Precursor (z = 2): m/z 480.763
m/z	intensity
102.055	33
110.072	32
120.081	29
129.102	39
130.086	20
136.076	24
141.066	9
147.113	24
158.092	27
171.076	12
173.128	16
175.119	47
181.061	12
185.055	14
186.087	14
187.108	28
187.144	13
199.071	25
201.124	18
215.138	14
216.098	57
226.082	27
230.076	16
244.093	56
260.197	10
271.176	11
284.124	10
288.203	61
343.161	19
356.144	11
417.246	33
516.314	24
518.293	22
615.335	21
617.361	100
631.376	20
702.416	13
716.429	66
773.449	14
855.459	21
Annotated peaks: y1 at 175.119; y2 at 288.203; y3 at 417.246; y4 at 516.314; y5 at 617.361; y6 at 716.429; b2 at 244.093; b3 at 343.161; y1-NH3 at 158.092; y2-NH3 at 271.176; b2-H2O at 226.082; a2 at 216.098; internal VT-CO at 173.128; internal VT at 201.124; E immonium at 102.055
Potential peptides:
1. NEVTVELR selected as M+1 - 90%
Mods: none
Formula: C40H70N12O15
Calculated monoisotopic mass: 958.5084 Da
Matched intensity: 56%
Bond coverage: 6 of 7

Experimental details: Taxonomy: Drosophila melanogaster. The proteins had been digested by trypsin. Note that the data were acquired on Q Exactive with HCD fragmentation.